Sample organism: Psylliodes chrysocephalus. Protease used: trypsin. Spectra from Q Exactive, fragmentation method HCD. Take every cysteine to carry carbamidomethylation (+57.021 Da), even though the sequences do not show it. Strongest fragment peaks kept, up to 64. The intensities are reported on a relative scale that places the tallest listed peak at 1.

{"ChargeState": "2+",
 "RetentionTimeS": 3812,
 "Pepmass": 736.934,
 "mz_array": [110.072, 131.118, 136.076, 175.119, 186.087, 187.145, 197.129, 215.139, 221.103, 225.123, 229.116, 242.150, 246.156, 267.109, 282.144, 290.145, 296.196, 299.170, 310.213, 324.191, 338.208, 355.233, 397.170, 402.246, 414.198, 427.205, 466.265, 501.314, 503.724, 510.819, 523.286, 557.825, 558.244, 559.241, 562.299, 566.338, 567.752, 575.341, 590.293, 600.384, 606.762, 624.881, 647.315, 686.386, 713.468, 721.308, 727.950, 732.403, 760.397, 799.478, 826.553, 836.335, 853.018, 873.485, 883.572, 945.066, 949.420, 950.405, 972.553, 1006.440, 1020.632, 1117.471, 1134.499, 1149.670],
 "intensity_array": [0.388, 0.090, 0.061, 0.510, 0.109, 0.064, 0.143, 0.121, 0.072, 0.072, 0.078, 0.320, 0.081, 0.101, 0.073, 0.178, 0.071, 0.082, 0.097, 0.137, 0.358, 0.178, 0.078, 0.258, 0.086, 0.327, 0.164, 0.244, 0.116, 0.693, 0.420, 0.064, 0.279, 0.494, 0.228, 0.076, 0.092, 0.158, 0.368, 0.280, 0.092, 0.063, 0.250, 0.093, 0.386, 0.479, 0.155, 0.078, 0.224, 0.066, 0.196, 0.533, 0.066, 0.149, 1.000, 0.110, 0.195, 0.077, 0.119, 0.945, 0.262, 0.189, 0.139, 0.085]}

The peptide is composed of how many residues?
It contains 14 residues.

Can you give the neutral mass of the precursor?
A neutral mass of 1471.853 Da follows from (m/z − 1.00728) × 2.

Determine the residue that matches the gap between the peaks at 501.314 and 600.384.
Gap 99.070: valine (V), residue mass 99.068.

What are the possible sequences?
(-17.03)-QLVEHGLLVVGVAR
Probability correct: 0.99

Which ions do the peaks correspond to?
110.072	imm(H)
175.119	y1
197.129	a2
225.123	b2
229.116	VE internal
246.156	y2
267.109	EH internal
296.196	a3
324.191	b3
355.233	VVGV internal
402.246	y4
501.314	y5
510.819	y10++
562.299	a5
566.338	y11-H2O++
575.341	y11++
590.293	b5
600.384	y6
624.881	y12++
647.315	b6
713.468	y7
732.403	a7
760.397	b7
826.553	y8
873.485	b8
883.572	y9
972.553	b9
1020.632	y10
1149.670	y11

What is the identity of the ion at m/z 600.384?
The identity of the m/z 600.384 peak is y6: the last 6 residues (VVGVAR), charge 1+.